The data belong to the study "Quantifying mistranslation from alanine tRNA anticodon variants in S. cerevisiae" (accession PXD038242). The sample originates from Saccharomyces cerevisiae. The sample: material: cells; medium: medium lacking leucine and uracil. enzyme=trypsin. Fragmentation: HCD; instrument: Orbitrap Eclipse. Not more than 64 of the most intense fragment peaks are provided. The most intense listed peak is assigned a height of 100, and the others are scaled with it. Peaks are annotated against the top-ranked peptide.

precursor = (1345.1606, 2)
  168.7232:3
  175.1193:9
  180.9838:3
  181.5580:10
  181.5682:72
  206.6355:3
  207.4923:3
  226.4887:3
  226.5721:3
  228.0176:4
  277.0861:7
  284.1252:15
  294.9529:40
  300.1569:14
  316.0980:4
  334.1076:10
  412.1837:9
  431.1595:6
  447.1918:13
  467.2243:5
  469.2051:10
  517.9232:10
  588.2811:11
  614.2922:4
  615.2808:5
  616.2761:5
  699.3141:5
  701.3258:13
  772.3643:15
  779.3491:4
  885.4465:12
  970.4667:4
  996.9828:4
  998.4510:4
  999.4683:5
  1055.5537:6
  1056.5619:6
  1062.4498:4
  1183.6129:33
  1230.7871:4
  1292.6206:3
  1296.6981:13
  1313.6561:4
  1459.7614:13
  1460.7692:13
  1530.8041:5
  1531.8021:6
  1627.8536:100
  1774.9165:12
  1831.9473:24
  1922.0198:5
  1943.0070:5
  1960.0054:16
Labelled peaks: 175.1193 is y1 | 467.2243 is y3 | 614.2922 is y4 | 701.3258 is y5 | 772.3643 is y6 | 885.4465 is y7 | 1055.5537 is y8 | 1183.6129 is y10 | 1296.6981 is y11 | 1459.7614 is y12 | 1530.8041 is y13 | 1627.8536 is y14 | 1774.9165 is y15 | 1831.9473 is y16 | 1960.0054 is y17 | 300.1569 is b3 | 447.1918 is b4 | 615.2808 is b6 | 1062.4498 is b10 | 277.0861 is internal EM(+15.99) | 284.1252 is internal PAD | 316.0980 is internal GEM(+15.99)-H2O | 334.1076 is internal GEM(+15.99) | 412.1837 is internal PADQ | 431.1595 is internal GEM(+15.99)P | 469.2051 is internal PADQG | 616.2761 is internal PADQGF | 1056.5619 is y8 13C | 1460.7692 is y12 13C | 1531.8021 is y13 13C
Candidate: LGEM(+15.99)PADQGFPAYLGAK(+42.01)LASFYER
Confidence: 99%
Modifications: oxidation on M4 and acetylation on K17
Formula: C123H181N29O37S
Calculated monoisotopic mass: 2688.2894 Da
Precursor mass error: +6.4 ppm
Intensity explained: 66%
Backbone bonds with an ion: 18 of 23
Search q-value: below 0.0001
Protein match: V-type proton ATPase catalytic subunit A (VMA1, P17255)
Location: 826-849
Organism: Saccharomyces cerevisiae
Observed mass: 2688.307 Da